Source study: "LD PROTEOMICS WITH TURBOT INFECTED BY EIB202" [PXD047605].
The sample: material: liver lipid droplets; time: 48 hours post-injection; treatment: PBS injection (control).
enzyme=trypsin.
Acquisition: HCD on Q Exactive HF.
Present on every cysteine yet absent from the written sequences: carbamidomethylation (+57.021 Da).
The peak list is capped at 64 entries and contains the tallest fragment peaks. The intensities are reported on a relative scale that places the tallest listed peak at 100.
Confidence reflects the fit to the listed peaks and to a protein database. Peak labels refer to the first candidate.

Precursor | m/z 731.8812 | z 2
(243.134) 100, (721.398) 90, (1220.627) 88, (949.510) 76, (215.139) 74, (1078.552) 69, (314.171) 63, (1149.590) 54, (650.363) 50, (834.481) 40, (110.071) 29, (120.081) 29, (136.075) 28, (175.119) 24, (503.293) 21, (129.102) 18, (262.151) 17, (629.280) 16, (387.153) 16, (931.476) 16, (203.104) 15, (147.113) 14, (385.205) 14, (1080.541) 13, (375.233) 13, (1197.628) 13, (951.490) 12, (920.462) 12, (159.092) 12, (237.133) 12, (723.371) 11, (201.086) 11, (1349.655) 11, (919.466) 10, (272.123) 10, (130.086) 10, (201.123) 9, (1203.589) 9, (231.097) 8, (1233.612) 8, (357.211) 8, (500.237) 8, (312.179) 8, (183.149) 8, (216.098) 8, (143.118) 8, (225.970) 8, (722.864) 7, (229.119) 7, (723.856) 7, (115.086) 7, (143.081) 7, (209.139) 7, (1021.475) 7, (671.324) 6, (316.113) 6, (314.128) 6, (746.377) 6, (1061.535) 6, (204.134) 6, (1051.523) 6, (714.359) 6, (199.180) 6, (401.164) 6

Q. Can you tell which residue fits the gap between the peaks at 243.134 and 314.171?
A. Between the peaks lies a gap of 71.037, matching alanine (A), for which the residue mass is 71.037.

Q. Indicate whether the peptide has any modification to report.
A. None.

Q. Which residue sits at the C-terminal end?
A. Arginine (R)

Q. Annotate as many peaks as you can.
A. 175.119 = y_1 +R, 262.151 = y_2 +S, 375.233 = y_3 +L, 503.293 = y_4 +Q, 650.363 = y_5 +F, 721.398 = y_6 +A, 834.481 = y_7 +I, 949.510 = y_8 +D, 1078.552 = y_9 +E, 1149.590 = y_10 +A, 1220.627 = y_11 +A, 243.134 = b_2 +LE, 314.171 = b_3 +A, 385.205 = b_4 +A, 629.280 = b_6 +ED, 1203.589 = y_11-NH3, 215.139 = a_2, 357.211 = a_4, 723.371 = p-NH3^2+, 115.086 = AA-CO internal, 143.081 = AA internal, 201.086 = EA internal, 201.123 = LS internal, 229.119 = DI internal, 272.123 = EAA internal, 316.113 = AED internal, 387.153 = AAED internal, 401.164 = EAAE internal, 120.081 = imm. F

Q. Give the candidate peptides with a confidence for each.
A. LEAAEDIAFQLSR (99%)

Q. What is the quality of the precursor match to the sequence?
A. The calculated m/z comes out at 731.8805, for an error of +1.0 ppm.

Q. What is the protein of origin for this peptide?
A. Prohibitin (F2P81_015351, A0A6A4SPQ5), residues 307 to 319 (shared; other genes: 1).

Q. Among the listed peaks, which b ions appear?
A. b2, b3, b4 and b6.